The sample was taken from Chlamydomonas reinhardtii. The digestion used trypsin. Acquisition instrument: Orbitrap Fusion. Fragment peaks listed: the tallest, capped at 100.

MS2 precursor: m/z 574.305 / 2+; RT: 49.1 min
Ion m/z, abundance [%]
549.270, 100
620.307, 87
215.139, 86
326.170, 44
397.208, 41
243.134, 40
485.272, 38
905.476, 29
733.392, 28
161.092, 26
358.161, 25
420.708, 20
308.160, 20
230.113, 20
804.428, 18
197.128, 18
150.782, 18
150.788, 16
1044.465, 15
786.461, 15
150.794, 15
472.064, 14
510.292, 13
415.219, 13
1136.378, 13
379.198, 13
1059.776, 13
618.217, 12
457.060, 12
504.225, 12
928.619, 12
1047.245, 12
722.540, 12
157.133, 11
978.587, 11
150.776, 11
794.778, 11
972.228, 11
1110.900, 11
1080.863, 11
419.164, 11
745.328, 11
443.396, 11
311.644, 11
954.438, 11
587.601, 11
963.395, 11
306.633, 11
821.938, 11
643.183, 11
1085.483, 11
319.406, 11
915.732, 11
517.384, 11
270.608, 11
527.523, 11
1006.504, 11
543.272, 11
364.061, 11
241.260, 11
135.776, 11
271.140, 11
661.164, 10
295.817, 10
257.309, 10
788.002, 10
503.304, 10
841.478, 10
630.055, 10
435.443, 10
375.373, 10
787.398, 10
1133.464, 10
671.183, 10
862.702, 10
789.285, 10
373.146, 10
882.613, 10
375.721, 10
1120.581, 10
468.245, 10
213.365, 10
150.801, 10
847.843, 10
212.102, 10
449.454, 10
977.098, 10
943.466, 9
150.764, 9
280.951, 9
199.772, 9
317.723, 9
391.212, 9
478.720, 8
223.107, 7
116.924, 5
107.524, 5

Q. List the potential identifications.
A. EITALAPSAM(+15.99)K
Certainty: confident, 99%
Runners-up: none close

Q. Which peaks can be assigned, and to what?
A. y5 (549.270) | y6 (620.307) | y7 (733.392) | y8 (804.428) | y9 (905.476) | b2 (243.134) | b4 (415.219) | y5-CH4SO (485.272) | y8-NH3 (787.398) | y9-CH4SO (841.478) | b3-H2O (326.170) | b4-H2O (397.208) | b5-H2O (510.292) | a2 (215.139)